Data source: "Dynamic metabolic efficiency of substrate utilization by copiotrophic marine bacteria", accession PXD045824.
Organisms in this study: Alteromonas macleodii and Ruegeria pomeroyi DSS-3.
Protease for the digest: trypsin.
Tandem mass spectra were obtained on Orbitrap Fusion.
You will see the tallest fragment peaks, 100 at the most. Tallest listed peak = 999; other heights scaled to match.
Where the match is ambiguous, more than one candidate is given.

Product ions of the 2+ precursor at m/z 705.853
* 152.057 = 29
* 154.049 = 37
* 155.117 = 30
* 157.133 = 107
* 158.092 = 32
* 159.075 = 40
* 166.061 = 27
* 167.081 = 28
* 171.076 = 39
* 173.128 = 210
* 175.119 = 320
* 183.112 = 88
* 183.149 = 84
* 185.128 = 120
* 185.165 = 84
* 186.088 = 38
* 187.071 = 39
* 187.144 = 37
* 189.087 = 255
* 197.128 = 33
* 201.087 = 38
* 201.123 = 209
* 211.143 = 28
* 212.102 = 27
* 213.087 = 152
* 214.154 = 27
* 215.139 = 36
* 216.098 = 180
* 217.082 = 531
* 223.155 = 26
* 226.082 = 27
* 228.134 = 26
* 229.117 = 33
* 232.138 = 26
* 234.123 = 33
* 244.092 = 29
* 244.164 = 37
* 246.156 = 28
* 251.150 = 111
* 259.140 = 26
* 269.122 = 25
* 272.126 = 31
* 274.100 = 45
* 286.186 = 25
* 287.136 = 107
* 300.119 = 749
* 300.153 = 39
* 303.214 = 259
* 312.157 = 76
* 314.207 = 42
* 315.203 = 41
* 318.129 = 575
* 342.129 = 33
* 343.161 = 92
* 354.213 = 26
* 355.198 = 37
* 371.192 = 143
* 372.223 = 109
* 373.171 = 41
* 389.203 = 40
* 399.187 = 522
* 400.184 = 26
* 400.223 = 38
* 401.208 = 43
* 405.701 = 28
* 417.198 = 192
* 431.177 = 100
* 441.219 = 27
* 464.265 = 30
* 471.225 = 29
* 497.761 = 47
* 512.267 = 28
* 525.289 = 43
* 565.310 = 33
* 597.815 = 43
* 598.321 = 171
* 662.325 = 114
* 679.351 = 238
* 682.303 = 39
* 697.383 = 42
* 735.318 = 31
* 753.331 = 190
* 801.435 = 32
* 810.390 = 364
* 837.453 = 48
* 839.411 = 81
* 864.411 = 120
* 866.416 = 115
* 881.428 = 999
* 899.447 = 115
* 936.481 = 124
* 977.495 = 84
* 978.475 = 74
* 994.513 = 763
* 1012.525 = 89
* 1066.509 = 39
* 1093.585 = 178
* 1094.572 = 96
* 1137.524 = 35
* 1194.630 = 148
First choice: SETVIAMNFDRK [very high, 99%]
Molecular formula: C60H99N17O20S | Share of listed intensity explained: 63% | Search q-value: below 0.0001 | From protein: Phosphoenolpyruvate carboxykinase (ATP) (pckA, Q5LVJ2) | Residues: 174-185 | Species: Ruegeria pomeroyi
Fragment ions: 157.133 [internal IA-CO], 173.128 [internal TV-CO], 183.112 [internal TV-H2O], 185.128 [internal IA], 189.087 [a2+], 201.123 [internal TV], 217.082 [b2+], 286.186 [y2-NH3+], 300.119 [b3-H2O+], 303.214 [y2+], 314.207 [internal TVI], 318.129 [b3+], 389.203 [a4+], 399.187 [b4-H2O+], 405.701 [y6++], 417.198 [b4+], 441.219 [y7++], 497.761 [y8++], 512.267 [b5-H2O+], 565.310 [y4+], 597.815 [y10++], 662.325 [y5-NH3+], 679.351 [y5+], 810.390 [y6+], 864.411 [y7-NH3+], 881.428 [y7+], 977.495 [y8-NH3+], 994.513 [y8+], 1093.585 [y9+], 1194.630 [y10+]